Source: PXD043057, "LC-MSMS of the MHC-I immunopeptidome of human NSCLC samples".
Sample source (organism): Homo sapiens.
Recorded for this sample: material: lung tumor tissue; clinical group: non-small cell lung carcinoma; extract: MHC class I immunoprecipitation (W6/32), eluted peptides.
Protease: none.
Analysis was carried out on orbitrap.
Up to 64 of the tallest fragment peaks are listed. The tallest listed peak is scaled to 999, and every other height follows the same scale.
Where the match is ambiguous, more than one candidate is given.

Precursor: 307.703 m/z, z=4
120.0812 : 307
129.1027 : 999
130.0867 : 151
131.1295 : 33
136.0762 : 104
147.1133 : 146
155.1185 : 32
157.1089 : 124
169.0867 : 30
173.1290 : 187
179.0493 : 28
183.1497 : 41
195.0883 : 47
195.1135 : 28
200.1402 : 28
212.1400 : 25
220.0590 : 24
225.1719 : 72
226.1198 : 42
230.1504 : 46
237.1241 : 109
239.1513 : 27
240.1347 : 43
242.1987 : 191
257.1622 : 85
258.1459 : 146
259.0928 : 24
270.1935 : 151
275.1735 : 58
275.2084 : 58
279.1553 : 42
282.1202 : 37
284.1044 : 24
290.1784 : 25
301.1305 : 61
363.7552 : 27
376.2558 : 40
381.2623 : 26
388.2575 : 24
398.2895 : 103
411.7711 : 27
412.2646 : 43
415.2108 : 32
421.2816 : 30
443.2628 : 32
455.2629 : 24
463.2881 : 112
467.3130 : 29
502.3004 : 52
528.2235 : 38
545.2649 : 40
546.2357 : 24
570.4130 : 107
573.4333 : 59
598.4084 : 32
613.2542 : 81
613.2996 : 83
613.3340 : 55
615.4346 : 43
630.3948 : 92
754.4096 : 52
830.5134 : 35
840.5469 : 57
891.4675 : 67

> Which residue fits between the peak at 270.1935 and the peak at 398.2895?
The peaks are 128.0960 apart, matching lysine (K) with residue mass 128.0950.

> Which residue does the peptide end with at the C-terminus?
Lysine, symbol K.

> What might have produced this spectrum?
1. RLKSIKNIQK	99%

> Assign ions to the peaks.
{"y1-H2O": 129.1027, "a2": 242.1987, "y1-NH3": 130.0867, "b2": 270.1935, "y2-NH3": 258.1459, "y1": 147.1133, "a5": 570.4130, "b3": 398.2895, "y5": 630.3948, "y2-H2O": 257.1622, "y2": 275.1735, "b7": 840.5469, "y4": 502.3004, "b7-NH3 2+": 412.2646, "y7": 830.5134, "b5": 598.4084, "internal SIKN": 443.2628, "b4-H2O": 467.3130, "b5 3+": 200.1402, "b7-H2O 2+": 411.7711, "b6 2+": 363.7552, "b3-NH3": 381.2623, "y3": 388.2575}
Likely co-fragmented peptide: ATYHGSFSTKK [z=4] - y2 275.2084, y3 376.2558, y4 463.2881, y7 754.4096, y8 891.4675